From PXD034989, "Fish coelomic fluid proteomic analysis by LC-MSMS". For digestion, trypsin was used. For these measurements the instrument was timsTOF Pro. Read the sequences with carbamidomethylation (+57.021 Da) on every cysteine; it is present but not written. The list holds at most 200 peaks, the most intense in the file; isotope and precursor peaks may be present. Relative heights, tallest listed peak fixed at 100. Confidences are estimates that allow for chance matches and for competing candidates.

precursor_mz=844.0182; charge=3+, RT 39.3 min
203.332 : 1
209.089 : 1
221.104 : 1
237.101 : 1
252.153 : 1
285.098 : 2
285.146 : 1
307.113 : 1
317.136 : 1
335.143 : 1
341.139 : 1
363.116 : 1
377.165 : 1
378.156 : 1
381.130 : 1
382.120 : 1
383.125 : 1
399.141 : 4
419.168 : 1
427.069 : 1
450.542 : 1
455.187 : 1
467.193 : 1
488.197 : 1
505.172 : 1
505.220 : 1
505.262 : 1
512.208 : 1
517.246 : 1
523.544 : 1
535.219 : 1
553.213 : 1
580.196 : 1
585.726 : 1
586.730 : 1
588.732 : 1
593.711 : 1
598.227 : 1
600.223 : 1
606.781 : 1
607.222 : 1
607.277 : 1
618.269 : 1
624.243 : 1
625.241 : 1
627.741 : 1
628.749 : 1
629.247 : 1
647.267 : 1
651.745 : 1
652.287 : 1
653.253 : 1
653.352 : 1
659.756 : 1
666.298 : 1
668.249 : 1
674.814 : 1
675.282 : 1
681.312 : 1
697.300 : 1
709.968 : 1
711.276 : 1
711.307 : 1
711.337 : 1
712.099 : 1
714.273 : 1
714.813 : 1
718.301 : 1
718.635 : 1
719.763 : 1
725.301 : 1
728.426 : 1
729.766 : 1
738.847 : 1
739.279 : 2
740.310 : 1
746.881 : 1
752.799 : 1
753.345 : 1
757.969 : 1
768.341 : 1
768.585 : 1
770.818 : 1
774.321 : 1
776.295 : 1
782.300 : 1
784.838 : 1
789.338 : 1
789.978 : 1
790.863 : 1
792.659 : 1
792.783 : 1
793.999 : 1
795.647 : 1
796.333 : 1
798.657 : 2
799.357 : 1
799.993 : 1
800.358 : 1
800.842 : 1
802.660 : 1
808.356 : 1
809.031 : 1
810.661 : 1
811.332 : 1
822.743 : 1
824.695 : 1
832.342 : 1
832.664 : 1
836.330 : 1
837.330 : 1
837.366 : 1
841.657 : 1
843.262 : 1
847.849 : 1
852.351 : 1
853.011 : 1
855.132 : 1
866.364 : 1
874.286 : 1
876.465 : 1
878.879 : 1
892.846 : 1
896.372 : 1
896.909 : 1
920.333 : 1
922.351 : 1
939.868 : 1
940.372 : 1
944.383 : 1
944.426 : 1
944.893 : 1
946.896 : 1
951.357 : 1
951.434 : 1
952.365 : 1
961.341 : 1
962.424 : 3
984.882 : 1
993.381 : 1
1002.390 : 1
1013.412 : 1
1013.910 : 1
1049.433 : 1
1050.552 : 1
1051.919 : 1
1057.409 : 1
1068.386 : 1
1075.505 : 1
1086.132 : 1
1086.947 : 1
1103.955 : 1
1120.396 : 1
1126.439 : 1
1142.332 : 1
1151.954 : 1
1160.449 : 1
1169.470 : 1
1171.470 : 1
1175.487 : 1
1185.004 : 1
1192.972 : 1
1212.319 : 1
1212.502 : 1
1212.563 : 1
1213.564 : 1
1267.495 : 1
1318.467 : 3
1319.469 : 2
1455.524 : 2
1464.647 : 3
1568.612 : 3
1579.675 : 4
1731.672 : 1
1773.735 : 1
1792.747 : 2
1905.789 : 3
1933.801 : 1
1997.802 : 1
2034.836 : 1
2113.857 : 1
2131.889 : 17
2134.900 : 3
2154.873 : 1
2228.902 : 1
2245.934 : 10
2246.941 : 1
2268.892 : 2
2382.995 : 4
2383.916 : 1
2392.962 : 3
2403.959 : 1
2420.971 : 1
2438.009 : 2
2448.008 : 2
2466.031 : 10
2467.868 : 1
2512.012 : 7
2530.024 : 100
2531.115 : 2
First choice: M(+15.99)HNPENPDDHDHIYFFQDDK
Chance of being right: 99%
Also possible: none
PTMs: oxidation on M1
Share of listed intensity explained: 73%
Backbone bonds with an ion: 18 of 19
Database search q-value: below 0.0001
Protein: Hemopexin (hpxb, A0A8D0ARE1)
Neutral mass: 2529.033 Da
Fragment matches: p (2530.024), y17 (2131.889), y18 (2245.934), y12 (1579.675), b3 (399.141), y19 (2382.995), y7 (962.424), y11 (1464.647), b13 (1568.612), y15 (1905.789), b11 (1318.467), b18 (2268.892), b11 13C (1319.469), b2 (285.098), b12 (1455.524), b6 (739.279), y5 (652.287), y18-NH3 (2228.902), y17-H2O (2113.857), y16 (2034.836), y18 13C (2246.941), y9^2+ (606.781), y14^2+ (896.372), y6 (799.357), b3-CH4SO (335.143), y8 (1075.505), b5 (625.241), y6 13C (800.358), b19 (2383.916), b14 (1731.672), b15^2+ 13C (940.372), y9 (1212.563), y9 13C (1213.564), y14-H2O (1773.735), b18-NH3^2+ (1126.439), y3 (377.165), y9^2+ 13C (607.277), b13-NH3^2+ (776.295), y13^2+ (847.849), b8 (951.357), b15^2+ (939.868), y4-NH3 (488.197), y4 (505.220), b3-NH3 (382.120), NPEN internal (455.187), PDDHD internal (580.196), b8 13C (952.365), b16^2+ 13C (1013.910), b6-CH4SO (675.282), b9-CH4SO (1002.390), b2-CH4SO (221.104), b16^2+ (1013.412), b10-NH3^2+ (593.711), b7 (836.330), b3-H2O (381.130), b5-H2O (607.222), PENPDD internal (668.249)